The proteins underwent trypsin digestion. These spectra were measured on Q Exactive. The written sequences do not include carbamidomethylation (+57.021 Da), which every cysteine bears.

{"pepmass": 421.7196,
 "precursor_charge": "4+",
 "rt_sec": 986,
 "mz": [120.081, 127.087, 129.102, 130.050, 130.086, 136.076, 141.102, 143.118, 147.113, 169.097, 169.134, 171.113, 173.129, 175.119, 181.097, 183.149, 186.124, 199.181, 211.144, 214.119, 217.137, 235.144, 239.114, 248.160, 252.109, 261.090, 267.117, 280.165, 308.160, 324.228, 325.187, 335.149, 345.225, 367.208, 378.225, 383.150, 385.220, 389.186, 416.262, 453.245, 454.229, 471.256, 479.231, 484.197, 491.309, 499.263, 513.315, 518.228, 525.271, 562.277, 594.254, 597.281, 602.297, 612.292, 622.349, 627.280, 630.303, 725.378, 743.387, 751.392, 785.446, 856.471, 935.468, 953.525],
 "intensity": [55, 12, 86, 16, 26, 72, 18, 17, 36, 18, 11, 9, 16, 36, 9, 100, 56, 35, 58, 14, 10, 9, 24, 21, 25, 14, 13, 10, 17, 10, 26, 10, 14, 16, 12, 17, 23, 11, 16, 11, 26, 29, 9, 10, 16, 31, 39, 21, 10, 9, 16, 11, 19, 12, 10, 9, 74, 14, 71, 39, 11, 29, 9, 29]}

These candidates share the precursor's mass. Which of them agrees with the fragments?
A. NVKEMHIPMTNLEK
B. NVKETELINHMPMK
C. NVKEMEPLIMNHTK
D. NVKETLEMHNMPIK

Choice C (NVKEMEPLIMNHTK). Matched b and y ions stand at 4 for A, 3 for B, 11 for C and 3 for D.

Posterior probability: 0.99
Peak assignments: y1-H2O 129.102; y5 630.303; y6 743.387; a2 186.124; y1 147.113; y4 499.263; y7 856.471; b4 471.256; y8 953.525; y1-NH3 130.086; b4-NH3 454.229; b3-NH3 325.187; y3 385.220; y2 248.160; int. KEME 518.228; b5 602.297; int. MNH 383.150; y3-H2O 367.208; b2 214.119; y6-H2O 725.378; y5-H2O 612.292; int. KEM 389.186; b4-H2O 453.245; int. PLI 324.228; int. MNHT 484.197